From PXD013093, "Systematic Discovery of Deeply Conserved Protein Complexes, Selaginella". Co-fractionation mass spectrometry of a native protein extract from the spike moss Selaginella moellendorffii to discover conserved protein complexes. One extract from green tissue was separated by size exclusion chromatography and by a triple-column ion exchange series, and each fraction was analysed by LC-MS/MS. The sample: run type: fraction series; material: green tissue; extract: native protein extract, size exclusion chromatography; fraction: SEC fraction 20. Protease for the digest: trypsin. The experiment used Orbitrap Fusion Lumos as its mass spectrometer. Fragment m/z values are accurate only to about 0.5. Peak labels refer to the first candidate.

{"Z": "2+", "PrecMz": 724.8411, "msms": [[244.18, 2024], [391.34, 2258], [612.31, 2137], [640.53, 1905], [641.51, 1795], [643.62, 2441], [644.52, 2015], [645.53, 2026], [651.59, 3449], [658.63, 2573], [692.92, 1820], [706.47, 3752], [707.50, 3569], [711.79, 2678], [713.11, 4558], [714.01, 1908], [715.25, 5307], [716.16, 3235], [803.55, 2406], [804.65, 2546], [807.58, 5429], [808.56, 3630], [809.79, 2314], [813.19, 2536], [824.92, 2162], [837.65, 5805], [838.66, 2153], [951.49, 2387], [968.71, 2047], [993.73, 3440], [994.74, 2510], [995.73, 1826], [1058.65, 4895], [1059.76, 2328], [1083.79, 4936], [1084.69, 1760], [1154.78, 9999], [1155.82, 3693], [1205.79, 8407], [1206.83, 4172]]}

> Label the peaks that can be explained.
| m/z | ion |
|---|---|
| 391.34 | y3 +FPK |
| 651.59 | y5 +M(+15.99)L |
| 837.65 | y6 +W |
| 968.71 | y7 +M |
| 1083.79 | y8 +D |
| 1154.78 | y9 +A |
| 612.31 | b5 |
| 1058.65 | b8 +WM(+15.99)L |
| 1205.79 | b9 +F |
| 838.66 | y6 iso1 |
| 1059.76 | b8 iso1 |
| 1084.69 | y8 iso1 |
| 1155.82 | y9 iso1 |
| 1206.83 | b9 iso1 |

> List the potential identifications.
FFADMWM(+15.99)LFPK
How sure: confident

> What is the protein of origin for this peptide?
MPBQ/MBSQ family SAM-binding methyltransferase profile domain-containing protein (SELMODRAFT_130062, D8T1L3), residues 185 to 195; number of other genes with the same peptide: 1.

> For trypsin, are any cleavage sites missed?
None present.